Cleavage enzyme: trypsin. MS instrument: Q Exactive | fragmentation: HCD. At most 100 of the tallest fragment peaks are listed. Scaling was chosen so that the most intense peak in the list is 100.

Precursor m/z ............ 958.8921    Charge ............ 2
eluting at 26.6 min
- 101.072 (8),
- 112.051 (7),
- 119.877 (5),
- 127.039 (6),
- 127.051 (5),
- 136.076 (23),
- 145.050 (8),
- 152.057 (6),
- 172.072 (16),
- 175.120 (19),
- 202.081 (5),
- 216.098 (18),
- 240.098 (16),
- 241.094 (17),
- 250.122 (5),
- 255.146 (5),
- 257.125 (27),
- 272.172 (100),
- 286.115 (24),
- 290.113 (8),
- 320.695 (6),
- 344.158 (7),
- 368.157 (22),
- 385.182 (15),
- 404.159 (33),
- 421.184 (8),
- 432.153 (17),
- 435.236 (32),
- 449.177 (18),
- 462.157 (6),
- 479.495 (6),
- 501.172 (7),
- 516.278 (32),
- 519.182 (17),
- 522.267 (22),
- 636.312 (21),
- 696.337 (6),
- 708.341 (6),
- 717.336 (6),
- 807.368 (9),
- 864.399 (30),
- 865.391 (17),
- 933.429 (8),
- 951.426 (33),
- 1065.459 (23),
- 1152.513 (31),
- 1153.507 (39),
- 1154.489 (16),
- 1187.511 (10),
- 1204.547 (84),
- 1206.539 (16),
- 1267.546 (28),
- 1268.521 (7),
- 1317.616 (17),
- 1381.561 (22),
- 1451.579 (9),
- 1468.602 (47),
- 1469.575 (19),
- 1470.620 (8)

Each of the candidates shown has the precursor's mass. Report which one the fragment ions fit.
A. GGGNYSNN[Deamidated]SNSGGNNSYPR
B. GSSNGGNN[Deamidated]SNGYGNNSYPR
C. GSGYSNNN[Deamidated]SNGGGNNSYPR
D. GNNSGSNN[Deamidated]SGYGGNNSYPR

Selected: A, GGGNYSNN[Deamidated]SNSGGNNSYPR. Matched b and y fragment ions: 16 for A, 6 for B, 8 for C and 9 for D.

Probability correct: 85%
Runners-up: GGGNYSN[Deamidated]NSNSGGNNSYPR 5%
Fragment annotation (top candidate):
- 136.08: immonium Y
- 172.07: b3
- 175.12: y1
- 202.08: SN internal
- 255.15: y2-NH3
- 272.17: y2
- 286.12: b4
- 421.18: a5
- 432.15: b5-NH3
- 435.24: y3
- 449.18: b5
- 519.18: b6-NH3
- 522.27: y4
- 636.31: y5
- 807.37: y7
- 864.40: y8
- 933.43: y9-H2O
- 951.43: y9
- 1065.46: y10
- 1152.51: y11
- 1153.51: y11 iso1
- 1267.55: y12
- 1381.56: y13
- 1451.58: y14-NH3
- 1468.60: y14